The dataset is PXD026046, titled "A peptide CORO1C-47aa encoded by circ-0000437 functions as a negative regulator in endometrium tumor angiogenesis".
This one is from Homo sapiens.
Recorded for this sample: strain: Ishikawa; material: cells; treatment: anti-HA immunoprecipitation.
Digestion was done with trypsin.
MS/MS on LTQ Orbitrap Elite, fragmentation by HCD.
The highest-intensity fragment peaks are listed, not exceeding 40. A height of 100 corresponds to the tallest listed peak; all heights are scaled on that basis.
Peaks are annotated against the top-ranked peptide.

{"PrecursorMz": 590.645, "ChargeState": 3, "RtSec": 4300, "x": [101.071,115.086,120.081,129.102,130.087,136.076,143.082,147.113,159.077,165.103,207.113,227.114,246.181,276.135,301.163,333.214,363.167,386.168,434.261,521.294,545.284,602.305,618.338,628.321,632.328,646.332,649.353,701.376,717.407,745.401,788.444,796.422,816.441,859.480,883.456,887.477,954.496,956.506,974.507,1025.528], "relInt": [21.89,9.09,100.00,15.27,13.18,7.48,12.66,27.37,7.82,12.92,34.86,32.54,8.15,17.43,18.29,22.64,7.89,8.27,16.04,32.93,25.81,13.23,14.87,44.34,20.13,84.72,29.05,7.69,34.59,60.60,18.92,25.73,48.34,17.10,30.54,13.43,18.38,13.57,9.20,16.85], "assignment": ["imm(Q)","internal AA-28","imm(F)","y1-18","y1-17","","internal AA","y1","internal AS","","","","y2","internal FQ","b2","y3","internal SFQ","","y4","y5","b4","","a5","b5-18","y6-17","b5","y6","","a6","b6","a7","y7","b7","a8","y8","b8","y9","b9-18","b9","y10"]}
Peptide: [Carbamidomethyl]-SRPFTVAASFQSTSVK
Assignment confidence: 75%
Other possibilities: other, 25%
Precursor neutral mass: 1768.913 Da